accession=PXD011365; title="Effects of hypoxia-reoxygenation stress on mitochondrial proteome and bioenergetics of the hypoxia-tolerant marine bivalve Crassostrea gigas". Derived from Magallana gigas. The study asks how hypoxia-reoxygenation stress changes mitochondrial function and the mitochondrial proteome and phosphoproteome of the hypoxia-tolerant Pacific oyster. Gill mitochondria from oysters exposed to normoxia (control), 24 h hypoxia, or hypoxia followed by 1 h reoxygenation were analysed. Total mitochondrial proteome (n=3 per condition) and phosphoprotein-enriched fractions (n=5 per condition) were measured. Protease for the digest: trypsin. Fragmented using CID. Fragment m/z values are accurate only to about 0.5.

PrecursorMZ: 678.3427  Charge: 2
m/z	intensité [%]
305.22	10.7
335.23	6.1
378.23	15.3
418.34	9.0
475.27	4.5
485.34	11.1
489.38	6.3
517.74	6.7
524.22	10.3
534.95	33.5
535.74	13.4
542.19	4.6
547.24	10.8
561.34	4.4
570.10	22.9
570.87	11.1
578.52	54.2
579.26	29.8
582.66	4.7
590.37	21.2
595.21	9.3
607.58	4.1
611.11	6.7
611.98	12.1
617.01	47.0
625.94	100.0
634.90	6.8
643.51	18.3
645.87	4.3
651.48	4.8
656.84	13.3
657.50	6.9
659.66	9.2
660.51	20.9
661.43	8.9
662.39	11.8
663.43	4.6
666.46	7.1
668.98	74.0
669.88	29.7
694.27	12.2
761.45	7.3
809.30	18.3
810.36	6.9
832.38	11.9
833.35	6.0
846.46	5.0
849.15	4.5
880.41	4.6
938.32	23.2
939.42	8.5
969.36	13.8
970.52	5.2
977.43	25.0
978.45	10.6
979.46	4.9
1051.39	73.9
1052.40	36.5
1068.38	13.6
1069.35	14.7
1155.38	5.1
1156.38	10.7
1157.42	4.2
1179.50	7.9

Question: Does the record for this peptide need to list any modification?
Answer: Negative.

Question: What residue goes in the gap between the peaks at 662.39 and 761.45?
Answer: Difference 99.06, in line with valine (V) (residue mass 99.07).

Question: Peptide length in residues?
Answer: 13 residues long.

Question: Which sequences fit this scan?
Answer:
1) SEGLHAVDEIKAS	firm, 99%

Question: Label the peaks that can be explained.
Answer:
mz,ion
305.22,y3
485.34,y9^2+
524.22,b5
547.24,y5
590.37,b11^2+
595.21,b6
625.94,b12^2+ or y12-18^2+
634.90,y12^2+
662.39,y6
663.43,y6 iso1
668.98,precursor-18^2+
694.27,b7
761.45,y7
809.30,b8
810.36,b8 iso1
832.38,y8
833.35,y8 iso1
938.32,b9
939.42,b9 iso1
969.36,y9
970.52,y9 iso1
1051.39,b10
1052.40,b10 iso1
1179.50,b11

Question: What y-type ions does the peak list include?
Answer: y3, y5, y6, y7, y8, y9 and y12.

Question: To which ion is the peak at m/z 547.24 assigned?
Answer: At m/z 547.24: y5, corresponding to the last 5 residues (EIKAS), charge 1+.

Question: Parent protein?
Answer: Saccharopine dehydrogenase (NAD(+), L-glutamate-forming) (A0A8W8LL21), residues 961 to 973 (shared; other genes: 1).

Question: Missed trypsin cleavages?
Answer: Count: 1. Location: after K11.